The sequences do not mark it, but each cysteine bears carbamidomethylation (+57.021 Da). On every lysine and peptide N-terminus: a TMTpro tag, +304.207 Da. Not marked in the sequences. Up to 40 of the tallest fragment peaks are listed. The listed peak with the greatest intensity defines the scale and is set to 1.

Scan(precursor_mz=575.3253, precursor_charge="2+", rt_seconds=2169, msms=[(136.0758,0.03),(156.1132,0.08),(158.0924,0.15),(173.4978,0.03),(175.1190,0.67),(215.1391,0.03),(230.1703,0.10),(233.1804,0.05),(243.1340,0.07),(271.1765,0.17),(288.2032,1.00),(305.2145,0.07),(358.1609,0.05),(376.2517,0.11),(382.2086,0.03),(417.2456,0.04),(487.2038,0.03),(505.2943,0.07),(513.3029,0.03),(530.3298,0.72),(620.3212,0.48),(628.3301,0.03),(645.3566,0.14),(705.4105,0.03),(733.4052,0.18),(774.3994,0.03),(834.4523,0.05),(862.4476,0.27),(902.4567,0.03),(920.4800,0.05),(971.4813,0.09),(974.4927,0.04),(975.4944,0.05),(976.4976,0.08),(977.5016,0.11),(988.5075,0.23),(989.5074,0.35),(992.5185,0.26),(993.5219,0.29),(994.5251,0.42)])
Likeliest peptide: AEDLELR
Probability correct: 0.99
Other contenders: none found
PTMs: only the fixed ones; Elemental formula: C43[13C]7H85N11[15N]2O17; Precursor error: -0.1 ppm; Explained intensity: 66%; Cleavages seen: 6 of 6; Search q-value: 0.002; Stretches of unproven order: none
Identified fragments:
* 175.1190 = y1+
* 288.2032 = y2+
* 417.2456 = y3+
* 530.3298 = y4+
* 645.3566 = y5+
* 774.3994 = y6+
* 376.2517 = b1+
* 505.2943 = b2+
* 620.3212 = b3+
* 733.4052 = b4+
* 862.4476 = b5+
* 158.0924 = y1-NH3+
* 271.1765 = y2-NH3+
* 513.3029 = y4-NH3+
* 628.3301 = y5-NH3+
* 705.4105 = a4+
* 834.4523 = a5+
* 215.1391 = internal LE-CO
* 243.1340 = internal LE
* 358.1609 = internal EDL
* 487.2038 = internal EDLE
* 305.2145 = tag ion

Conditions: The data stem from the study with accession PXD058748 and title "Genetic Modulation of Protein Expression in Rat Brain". Sample from Rattus norvegicus. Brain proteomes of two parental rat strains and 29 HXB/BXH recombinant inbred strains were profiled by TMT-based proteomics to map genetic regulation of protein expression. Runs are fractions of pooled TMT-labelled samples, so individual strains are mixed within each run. Conditions of this sample: material: whole brain. The digesting enzyme was trypsin. These are HCD spectra acquired on Orbitrap Fusion.